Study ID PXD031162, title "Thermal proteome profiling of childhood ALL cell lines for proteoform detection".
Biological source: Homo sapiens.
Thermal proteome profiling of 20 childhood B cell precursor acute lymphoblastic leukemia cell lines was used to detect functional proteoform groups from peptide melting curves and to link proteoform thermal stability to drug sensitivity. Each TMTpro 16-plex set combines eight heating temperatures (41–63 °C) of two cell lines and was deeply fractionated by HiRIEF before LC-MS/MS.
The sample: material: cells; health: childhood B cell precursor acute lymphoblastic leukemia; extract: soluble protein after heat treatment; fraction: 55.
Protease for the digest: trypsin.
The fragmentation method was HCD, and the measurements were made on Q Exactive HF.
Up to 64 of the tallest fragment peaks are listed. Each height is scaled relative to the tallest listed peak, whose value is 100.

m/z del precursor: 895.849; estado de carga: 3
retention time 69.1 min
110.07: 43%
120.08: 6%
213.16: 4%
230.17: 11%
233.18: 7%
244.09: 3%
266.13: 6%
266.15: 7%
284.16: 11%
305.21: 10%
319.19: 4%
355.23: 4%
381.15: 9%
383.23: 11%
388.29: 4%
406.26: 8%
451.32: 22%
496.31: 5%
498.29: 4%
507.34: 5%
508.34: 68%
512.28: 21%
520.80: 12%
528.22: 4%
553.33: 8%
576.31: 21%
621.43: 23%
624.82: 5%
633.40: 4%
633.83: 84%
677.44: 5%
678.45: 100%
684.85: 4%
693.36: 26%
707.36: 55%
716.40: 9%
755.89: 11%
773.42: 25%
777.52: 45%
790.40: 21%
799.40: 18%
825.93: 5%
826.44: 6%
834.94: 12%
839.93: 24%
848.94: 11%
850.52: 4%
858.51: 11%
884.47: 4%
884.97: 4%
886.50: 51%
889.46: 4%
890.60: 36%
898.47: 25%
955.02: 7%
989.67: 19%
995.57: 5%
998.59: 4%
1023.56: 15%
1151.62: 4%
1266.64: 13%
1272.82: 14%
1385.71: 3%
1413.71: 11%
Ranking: {"[TMTpro]-TFYGLHQDFPSVVLVGLGK[TMTpro]": "secure"}
PTMs: a TMTpro tag on the N-terminus and a TMTpro tag on K19 | Chemical formula: C115[13C]14H199N25[15N]4O32 | Theoretical neutral mass: 2684.5187 Da | Intensity explained: 88% | Backbone bonds with an ion: 18 of 18 | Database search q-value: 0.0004 | Protein: Cytosol aminopeptidase (LAP3, P28838) | Location: 85-103 | Protein's organism: Homo sapiens | Precursor neutral mass: 2684.525 Da | Order not shown by the fragments: none
Peak annotations:
ion	m/z
y4	678.45
b8^2+	633.83
y2	508.34
b9^2+	707.36
b5	886.50
y5	777.52
H immonium	110.07
y6	890.60
b4	773.42
b13^2+	898.47
b12-18^2+	839.93
y3	621.43
y1	451.32
b11-18^2+	790.40
b7^2+	576.31
b6^2+	512.28
y7	989.67
b11^2+	799.40
b6	1023.56
y10	1272.82
b8	1266.64
b12^2+	848.94
int. PSV	284.16
int. PSVV	383.23
a5	858.51
b9	1413.71
b10^2+	755.89
whole tag	305.21
b3	716.40
int. HQD	381.15
b1	406.26
b2	553.33
b14^2+	955.02
int. PSV-18	266.15
int. HQ	266.13
F immonium	120.08
a6	995.57
int. PSVVL	496.31
b8-18^2+	624.82
b7	1151.62
int. VL	213.16
b13-18^2+	889.46
int. HQDF	528.22
int. QD	244.09
a9	1385.71